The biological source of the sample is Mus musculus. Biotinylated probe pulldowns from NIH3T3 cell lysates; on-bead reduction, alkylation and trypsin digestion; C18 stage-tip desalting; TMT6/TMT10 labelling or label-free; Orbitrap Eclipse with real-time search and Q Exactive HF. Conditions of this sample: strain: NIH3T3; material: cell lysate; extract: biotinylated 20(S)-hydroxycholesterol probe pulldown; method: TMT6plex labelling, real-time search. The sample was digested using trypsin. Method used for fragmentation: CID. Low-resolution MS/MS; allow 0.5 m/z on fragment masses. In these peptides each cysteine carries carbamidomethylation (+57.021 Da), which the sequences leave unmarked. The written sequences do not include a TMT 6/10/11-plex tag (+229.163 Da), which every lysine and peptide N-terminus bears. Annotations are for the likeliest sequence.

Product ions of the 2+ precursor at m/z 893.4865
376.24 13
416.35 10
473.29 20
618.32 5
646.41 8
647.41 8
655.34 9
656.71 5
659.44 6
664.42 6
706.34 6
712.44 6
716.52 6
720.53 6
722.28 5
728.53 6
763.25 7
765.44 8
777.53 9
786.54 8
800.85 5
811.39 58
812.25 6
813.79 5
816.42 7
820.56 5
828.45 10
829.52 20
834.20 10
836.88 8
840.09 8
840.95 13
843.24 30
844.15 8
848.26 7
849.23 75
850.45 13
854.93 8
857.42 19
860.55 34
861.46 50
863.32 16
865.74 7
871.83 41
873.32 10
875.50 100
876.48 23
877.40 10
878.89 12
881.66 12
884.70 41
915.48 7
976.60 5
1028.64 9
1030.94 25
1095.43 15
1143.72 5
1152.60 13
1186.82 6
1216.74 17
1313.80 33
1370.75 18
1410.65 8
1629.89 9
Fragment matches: 416.35 is y3 | 871.83 is y7 | 1313.80 is y11 | 473.29 is b3 | 816.42 is b6 | 915.48 is b7 | 1028.64 is b8 | 1370.75 is b11 | 1410.65 is y12-H2O | 884.70 is precursor-H2O²⁺
Possible sequences:
  GADSQQVINIDQLR - 0.70
  WAREHGESLDK - 0.10
Measured neutral mass: 1784.958 Da